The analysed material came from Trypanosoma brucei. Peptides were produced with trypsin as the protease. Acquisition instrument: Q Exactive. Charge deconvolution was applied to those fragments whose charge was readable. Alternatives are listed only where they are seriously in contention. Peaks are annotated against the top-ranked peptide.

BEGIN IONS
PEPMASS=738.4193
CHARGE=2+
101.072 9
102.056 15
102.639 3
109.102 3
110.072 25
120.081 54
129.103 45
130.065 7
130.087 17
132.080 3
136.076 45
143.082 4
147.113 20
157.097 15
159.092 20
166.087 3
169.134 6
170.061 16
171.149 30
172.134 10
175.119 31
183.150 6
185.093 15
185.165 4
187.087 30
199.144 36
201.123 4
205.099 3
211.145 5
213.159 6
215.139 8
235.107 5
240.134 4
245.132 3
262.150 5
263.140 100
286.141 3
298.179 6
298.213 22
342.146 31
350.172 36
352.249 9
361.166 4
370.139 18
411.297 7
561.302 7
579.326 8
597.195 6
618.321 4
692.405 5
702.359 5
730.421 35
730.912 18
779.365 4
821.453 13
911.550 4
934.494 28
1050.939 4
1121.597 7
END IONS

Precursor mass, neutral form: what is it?
Result 1474.824 Da; calc: (m/z − 1.00728) × 2.

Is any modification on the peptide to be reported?
The answer is no.

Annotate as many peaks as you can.
147.113	y1 +K
561.302	y4 +DWL
199.144	b2 +VV
298.213	b3 +V
411.297	b4 +L
129.103	y1-H2O
130.087	y1-NH3
171.149	a2
136.076	immonium Y
159.092	immonium W

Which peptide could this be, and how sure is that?
VVVLMPLYDWLK 99%

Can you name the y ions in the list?
y1 and y4.